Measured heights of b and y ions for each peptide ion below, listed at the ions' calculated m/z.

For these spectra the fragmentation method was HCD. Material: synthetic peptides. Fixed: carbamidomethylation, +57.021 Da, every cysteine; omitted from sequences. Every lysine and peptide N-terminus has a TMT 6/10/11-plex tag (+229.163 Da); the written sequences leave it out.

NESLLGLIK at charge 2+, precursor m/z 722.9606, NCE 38
344.213 <310> b1
376.276 <999> y1
473.256 <460> b2
489.360 <410> y2
560.288 <440> b3
602.444 <150> y3
659.465 <699> y4
673.372 <559> b4
772.549 <350> y5
786.456 <440> b5
843.477 <370> b6
885.633 <120> y6
956.561 <350> b7
972.665 <200> y7
1069.646 <180> b8
1101.708 <80> y8

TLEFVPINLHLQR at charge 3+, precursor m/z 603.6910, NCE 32
175.119 <40> y1
277.164 <70> y4++
303.178 <50> y2
331.218 <20> b1
333.706 <20> y5++
390.727 <80> y6++
416.262 <110> y3
444.302 <40> b2
447.269 <40> y7++
495.796 <609> y8++
545.330 <30> y9++
553.320 <230> y4
573.345 <450> b3
666.405 <120> y5
697.406 <20> b10++
720.413 <999> b4
753.948 <10> b11++
780.448 <440> y6
819.481 <739> b5
893.532 <140> y7
990.584 <729> y8
1029.618 <20> b7
1089.653 <10> y9
1143.661 <30> b8
1256.745 <20> b9

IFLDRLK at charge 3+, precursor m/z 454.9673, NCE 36
245.184 <20> y2++
323.234 <999> y3++
343.254 <340> b1
376.276 <759> y1
380.748 <20> y4++
437.290 <40> y5++
437.771 <320> b5++
489.360 <519> y2
490.323 <509> b2
494.313 <30> b6++
510.824 <270> y6++
645.461 <20> y3
718.434 <539> b4
760.488 <10> y4
873.572 <20> y5
1020.640 <50> y6

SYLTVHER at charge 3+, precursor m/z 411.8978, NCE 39
175.119 <559> y1
221.114 <310> y3++
270.648 <20> y4++
304.162 <330> y2
317.202 <789> b1
441.220 <529> y3
480.266 <999> b2
540.289 <220> y4
593.350 <340> b3
641.337 <170> y5
694.397 <100> b4

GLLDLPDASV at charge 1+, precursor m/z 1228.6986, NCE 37
287.192 <120> b1
400.276 <200> b2
488.235 <20> y5
513.360 <110> b3
628.387 <999> b4
741.471 <80> b5
953.551 <60> b7

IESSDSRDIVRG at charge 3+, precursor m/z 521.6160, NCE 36
232.140 <10> y2
331.209 <30> y3
343.254 <40> b1
401.730 <999> y7++
444.293 <80> y4
472.297 <50> b2
502.760 <10> y9++
546.276 <30> y10++
559.329 <110> b3
560.278 <60> b8++
610.797 <20> y11++
616.820 <30> b9++
646.361 <20> b4
666.354 <20> b10++
761.388 <300> b5

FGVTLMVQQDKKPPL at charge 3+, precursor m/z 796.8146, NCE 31
229.155 <166> y2
326.207 <571> y3
377.239 <143> b1
434.260 <71> b2
520.865 <999> y5++
533.328 <143> b3
578.379 <48> y6++
634.376 <95> b4
642.408 <119> y7++
683.465 <95> y4
706.437 <143> y8++
747.460 <190> b5
755.971 <95> y9++
821.492 <95> y10++
853.489 <95> b11++
878.034 <48> y11++
878.501 <238> b6
928.558 <166> y12++
977.569 <119> b7
978.092 <48> y13++
1006.603 <166> y14++
1032.118 <262> b12++
1040.723 <48> y5
1080.645 <143> b13++
1105.628 <48> b8
1283.809 <48> y7
1348.713 <214> b10

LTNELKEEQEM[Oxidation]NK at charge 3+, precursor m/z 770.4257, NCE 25
343.254 <370> b1
376.276 <190> y1
444.302 <100> b2
490.319 <150> y2
558.345 <90> b3
579.368 <340> b6++
637.354 <230> y3
643.890 <589> b7++
687.387 <320> b4
708.411 <999> b8++
755.403 <300> y8++
766.397 <150> y4
772.440 <480> b9++
800.472 <110> b5
811.945 <340> y9++
836.962 <639> b10++
876.466 <100> y10++
894.455 <270> y5
910.479 <160> b11++
933.488 <120> y11++
967.501 <170> b12++
984.011 <629> y12++
1023.498 <160> y6
1152.540 <80> y7

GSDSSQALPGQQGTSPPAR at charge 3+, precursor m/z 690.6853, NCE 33
172.108 <43> y3++
175.119 <87> y1
343.209 <22> y3
440.262 <326> y4
489.251 <109> b3
527.294 <87> y5
548.281 <782> y11++
576.283 <195> b4
604.823 <43> y12++
628.341 <65> y6
663.315 <130> b5
685.363 <369> y7
791.373 <261> b6
813.421 <152> y8
862.410 <825> b7
941.480 <43> y9
975.494 <543> b8
998.501 <109> y10
1095.554 <999> y11

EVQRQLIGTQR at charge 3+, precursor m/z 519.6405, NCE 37
175.119 <782> y1
303.178 <67> y2
359.213 <350> b1
371.724 <566> b4++
404.225 <83> y3
435.753 <216> b5++
458.281 <633> b2
461.247 <999> y4
486.291 <50> y8++
492.295 <483> b6++
548.837 <300> b7++
550.320 <83> y9++
574.331 <899> y5
577.348 <583> b8++
586.340 <483> b3
599.854 <466> y10++
627.872 <400> b9++
687.415 <533> y6
691.901 <549> b10++
742.441 <100> b4
815.473 <616> y7
983.584 <50> b6
1096.668 <33> b7
1153.689 <33> b8

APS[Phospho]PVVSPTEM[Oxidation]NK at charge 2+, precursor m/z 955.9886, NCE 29
301.207 <999> b1
376.276 <140> y1
398.260 <30> b2
482.752 <40> y6++
490.319 <70> y2
526.268 <30> y7++
565.258 <110> b3
575.802 <20> y8++
637.354 <50> y3
673.863 <20> y10++
761.380 <50> b5
766.397 <30> y4
805.889 <50> y12++
860.448 <130> b6
947.480 <130> b7
964.497 <170> y6
1051.529 <240> y7
1150.598 <80> y8
1346.719 <270> y10
1610.770 <30> y12